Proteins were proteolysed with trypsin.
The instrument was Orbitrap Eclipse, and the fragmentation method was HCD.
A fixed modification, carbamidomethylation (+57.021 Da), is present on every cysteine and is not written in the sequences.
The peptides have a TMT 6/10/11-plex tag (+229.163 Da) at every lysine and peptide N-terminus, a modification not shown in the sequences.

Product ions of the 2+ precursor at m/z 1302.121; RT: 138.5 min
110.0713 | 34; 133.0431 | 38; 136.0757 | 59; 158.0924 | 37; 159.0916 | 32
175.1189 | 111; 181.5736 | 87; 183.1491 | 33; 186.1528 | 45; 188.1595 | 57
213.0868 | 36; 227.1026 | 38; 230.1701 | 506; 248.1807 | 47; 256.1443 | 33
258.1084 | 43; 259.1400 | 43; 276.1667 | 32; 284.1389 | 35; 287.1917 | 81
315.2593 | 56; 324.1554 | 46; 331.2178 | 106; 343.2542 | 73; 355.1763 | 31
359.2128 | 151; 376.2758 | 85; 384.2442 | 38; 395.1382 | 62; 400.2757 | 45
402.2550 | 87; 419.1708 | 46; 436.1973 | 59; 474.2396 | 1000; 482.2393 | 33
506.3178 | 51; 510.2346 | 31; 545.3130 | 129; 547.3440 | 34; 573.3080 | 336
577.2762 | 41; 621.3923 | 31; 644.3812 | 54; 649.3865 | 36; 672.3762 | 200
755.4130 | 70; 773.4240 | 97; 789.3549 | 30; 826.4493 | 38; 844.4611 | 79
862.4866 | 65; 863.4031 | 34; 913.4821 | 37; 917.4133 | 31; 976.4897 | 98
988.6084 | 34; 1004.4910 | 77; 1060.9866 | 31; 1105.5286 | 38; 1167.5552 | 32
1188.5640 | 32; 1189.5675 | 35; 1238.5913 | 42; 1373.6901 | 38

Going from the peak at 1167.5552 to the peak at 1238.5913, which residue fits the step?
The step is 71.0361; alanine (A) has residue mass 71.0371 and matches it.

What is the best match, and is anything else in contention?
EDVVTACYALM(ox)ELGIQECTR (prob. 0.99)

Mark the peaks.
m/z 133.0431: imm. C(cam)
m/z 136.0757: imm. Y
m/z 158.0924: y1-NH3+
m/z 175.1189: y1+
m/z 230.1701: whole tag
m/z 258.1084: QE internal
m/z 259.1400: y2-NH3+
m/z 276.1667: y2+
m/z 331.2178: a1+
m/z 359.2128: b1+
m/z 395.1382: ACY internal
m/z 419.1708: y3-NH3+
m/z 436.1973: y3+
m/z 474.2396: b2+
m/z 545.3130: a3+
m/z 573.3080: b3+
m/z 644.3812: a4+
m/z 672.3762: b4+
m/z 755.4130: b5-H2O+
m/z 773.4240: b5+
m/z 789.3549: y6-NH3+
m/z 826.4493: b6-H2O+
m/z 844.4611: b6+
m/z 863.4031: y7+
m/z 976.4897: y8+
m/z 1004.4910: b7+
m/z 1105.5286: y9+
m/z 1167.5552: b8+
m/z 1188.5640: y10-CH4SO+
m/z 1189.5675: y10-CH4SO+ iso1
m/z 1238.5913: b9+

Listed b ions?
b1, b2, b3, b4, b5, b6, b7, b8 and b9.

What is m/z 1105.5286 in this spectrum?
The ion at m/z 1105.5286 is y9+, corresponding to the last 9 residues (ELGIQECTR), charge 1+.

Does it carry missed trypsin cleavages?
No.

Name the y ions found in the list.
y1, y2, y3, y7, y8 and y9.